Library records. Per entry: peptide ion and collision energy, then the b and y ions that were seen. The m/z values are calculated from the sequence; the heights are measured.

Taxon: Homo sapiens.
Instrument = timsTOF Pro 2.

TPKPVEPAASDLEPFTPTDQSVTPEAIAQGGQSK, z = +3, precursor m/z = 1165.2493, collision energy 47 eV
147.1128:371 y_1
199.1077:293 b_2
234.1448:293 y_2
327.2027:438 b_3
362.2034:299 y_3
410.7318:633 b_8(2+)
419.2249:397 y_4
446.2504:494 b_9(2+)
476.2463:494 y_5
523.3239:288 b_5
543.2829:474 y_11(2+)
547.2798:520 b_11(2+)
593.8068:268 y_12(2+)
603.8219:474 b_12(2+)
604.3049:350 y_6
652.3665:417 b_6
668.3432:175 b_13(2+)
675.3420:639 y_7
716.8696:474 b_14(2+)
749.4192:103 b_7
788.4261:242 y_8
808.3997:293 y_16(2+)
820.4564:340 b_8
859.4632:309 y_9
891.4935:190 b_9
907.4500:494 y_18(2+)
978.5255:252 b_10
988.5058:237 y_10
1080.0344:551 y_21(2+)
1085.5586:999 y_11
1093.5524:407 b_11
1144.5557:391 y_22(2+)
1154.5708:98 b_22(2+)
1186.6062:448 y_12
1206.6365:144 b_12
1253.6210:211 b_24(2+)
1258.6112:247 y_24(2+)
1285.6747:263 y_13
1335.6791:700 b_13
1337.6458:216 y_26(2+)
1372.7067:221 y_14
1432.7318:278 b_14
1500.7653:237 y_15
1566.7722:293 b_31(2+)
1579.8003:139 b_15
1615.7922:46 y_16
1680.8479:51 b_16
1716.8398:113 y_17
1813.8927:340 y_18
1914.9403:51 y_19

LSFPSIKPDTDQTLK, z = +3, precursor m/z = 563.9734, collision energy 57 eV
201.1234:568 b_2
260.1969:588 y_2
348.1918:607 b_3
353.1925:186 y_6(2+)
361.2445:460 y_3
459.2324:999 y_8(2+)
489.3031:333 y_4
523.2798:509 y_9(2+)
532.2766:98 b_5
604.3301:401 y_5
665.3379:88 b_12(2+)
705.3777:500 y_6
820.4047:500 y_7
917.4575:881 y_8
985.5353:598 b_9
1045.5524:598 y_9
1245.6685:500 y_11
1342.7213:392 y_12

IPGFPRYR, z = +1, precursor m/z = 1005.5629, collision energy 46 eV
175.1190:999 y_1
211.1441:249 b_2
591.3362:162 y_4
795.4260:122 y_6
831.4512:79 b_7
892.4788:166 y_7

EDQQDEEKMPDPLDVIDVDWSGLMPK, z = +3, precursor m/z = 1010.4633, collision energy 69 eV
244.1656:355 y_2
245.0768:436 b_2
373.1354:342 b_3
375.2061:483 y_3
467.2286:523 y_8(2+)
501.1940:275 b_4
567.2244:309 b_9(2+)
632.3436:67 y_6
673.2643:174 b_11(2+)
745.2635:315 b_6
778.3327:127 b_13(2+)
794.4080:228 y_14(2+)
818.4229:261 y_7
835.8461:999 b_14(2+)
842.9344:402 y_15(2+)
900.4478:295 y_16(2+)
933.4499:416 y_8
941.9224:402 b_16(2+)
999.4359:402 b_17(2+)
1002.4011:416 b_8
1032.5183:201 y_9
1048.9701:161 b_18(2+)
1133.4415:295 b_9
1147.5452:483 y_10
1207.5846:322 y_21(2+)
1260.6293:67 y_11
1345.5212:369 b_11
1474.7246:141 y_13
1684.8615:168 y_15
1997.8645:329 b_17

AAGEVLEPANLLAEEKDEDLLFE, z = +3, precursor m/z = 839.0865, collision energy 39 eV
143.0815:568 b_2
148.0604:999 y_1
200.1030:467 b_3
329.1456:299 b_4
541.2980:183 b_6
670.3406:375 b_7
838.4305:193 b_9
1065.5575:167 b_11

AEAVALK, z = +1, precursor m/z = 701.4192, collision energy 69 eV
201.0870:958 b_2
260.1969:434 y_2
272.1241:925 b_3
331.2340:500 y_3
371.1925:999 b_4
430.3024:434 y_4
442.2296:573 b_5
501.3395:467 y_5
555.3137:712 b_6

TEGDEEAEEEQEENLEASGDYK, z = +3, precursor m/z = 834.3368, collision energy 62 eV
231.0975:203 b_2
310.1761:948 y_2
403.1460:821 b_4
482.2245:999 y_4
498.7353:76 y_9(2+)
532.1885:737 b_5
569.2566:415 y_5
640.2937:660 y_6
661.2311:254 b_6
691.8071:93 y_12(2+)
732.2682:863 b_7
769.3363:567 y_7
861.3109:872 b_8
882.4203:415 y_8
990.3535:542 b_9
996.4633:313 y_9
1119.3960:415 b_10
1125.5059:398 y_10
1247.4546:440 b_11
1254.5485:322 y_11
1382.6071:517 y_12

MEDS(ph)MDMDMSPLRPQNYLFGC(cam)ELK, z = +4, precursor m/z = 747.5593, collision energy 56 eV
260.1969:599 y_2
261.0904:446 b_2
377.1836:476 y_6(2+)
389.2395:69 y_3
549.2701:200 y_4
606.2916:500 y_5
753.3600:999 y_6
789.1831:261 b_6
819.4271:492 y_13(2+)
858.8105:553 b_14(2+)
866.4440:453 y_7
867.9534:776 y_14(2+)
911.4694:223 y_15(2+)
920.2236:215 b_7
976.9897:453 y_16(2+)
979.8613:476 b_16(2+)
1029.5073:146 y_8
1035.2505:399 b_8
1061.3929:538 b_17(2+)
1117.9349:461 b_18(2+)
1143.5503:338 y_9
1191.4691:338 b_19(2+)
1219.9799:192 b_20(2+)
1271.6089:69 y_10
1368.6616:154 y_11

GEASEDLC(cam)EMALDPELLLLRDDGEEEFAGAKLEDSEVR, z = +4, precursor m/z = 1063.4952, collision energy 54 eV
175.1190:999 y_1
187.0713:833 b_2
258.1085:599 b_3
274.1874:833 y_2
490.2620:599 y_4
589.2100:416 b_6
605.2889:291 y_5
734.3315:691 y_6
847.4156:624 y_7
975.5106:233 y_8
1046.5476:441 y_9
1103.5691:375 y_10
1133.0352:383 y_20(2+)
1174.6062:83 y_11
1302.6613:175 y_23(2+)
1321.6747:466 y_12
1415.7089:408 y_25(2+)
1450.7173:175 y_13
1579.7599:333 y_14
1765.8239:241 y_16
1823.8424:241 b_33(2+)
1880.8508:158 y_17